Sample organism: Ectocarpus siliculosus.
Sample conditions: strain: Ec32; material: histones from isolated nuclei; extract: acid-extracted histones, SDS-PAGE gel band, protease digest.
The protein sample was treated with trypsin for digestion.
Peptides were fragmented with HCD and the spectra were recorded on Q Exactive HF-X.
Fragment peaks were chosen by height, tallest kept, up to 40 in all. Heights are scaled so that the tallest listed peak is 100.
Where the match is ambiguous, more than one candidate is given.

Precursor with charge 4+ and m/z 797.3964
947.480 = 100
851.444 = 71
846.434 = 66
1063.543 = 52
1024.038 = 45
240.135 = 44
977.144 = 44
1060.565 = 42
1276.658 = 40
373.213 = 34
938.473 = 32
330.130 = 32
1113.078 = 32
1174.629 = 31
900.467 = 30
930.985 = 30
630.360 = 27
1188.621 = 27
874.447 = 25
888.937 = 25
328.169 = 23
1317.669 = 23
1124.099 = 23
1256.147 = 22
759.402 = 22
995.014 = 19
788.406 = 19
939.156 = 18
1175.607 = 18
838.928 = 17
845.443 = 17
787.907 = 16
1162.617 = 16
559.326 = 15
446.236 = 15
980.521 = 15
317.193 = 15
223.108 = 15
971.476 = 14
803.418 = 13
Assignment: ASVDDFPMVVHLVSDEKEQLTSEALEAAR, probability 99%
Modifications: none
Theoretical neutral mass: 3185.5551 Da
Bond coverage: 20 of 28
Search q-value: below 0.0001
Protein: Uncharacterized protein (Esi_0148_0063, D8LFF2)
Order taken from the database: A1-V3, P7-M8, S14-D15, E16-K17, A27-R29
Matched peaks:
* 240.135 = b3-H2O
* 317.193 = y3
* 328.169 = int(PMV)
* 330.130 = int(VDD)
* 446.236 = y4
* 559.326 = y5
* 630.360 = y6
* 759.402 = y7
* 787.907 = y14^2
* 788.406 = y14^2+i
* 846.434 = y8
* 851.444 = y23^3
* 888.937 = y16^2
* 900.467 = y24^3
* 938.473 = y17^2
* 947.480 = y9
* 977.144 = y26^3
* 995.014 = y18^2
* 1060.565 = y10
* 1063.543 = y19^2
* 1113.078 = y20^2
* 1162.617 = y21^2
* 1188.621 = y11
* 1276.658 = y23^2
* 1317.669 = y12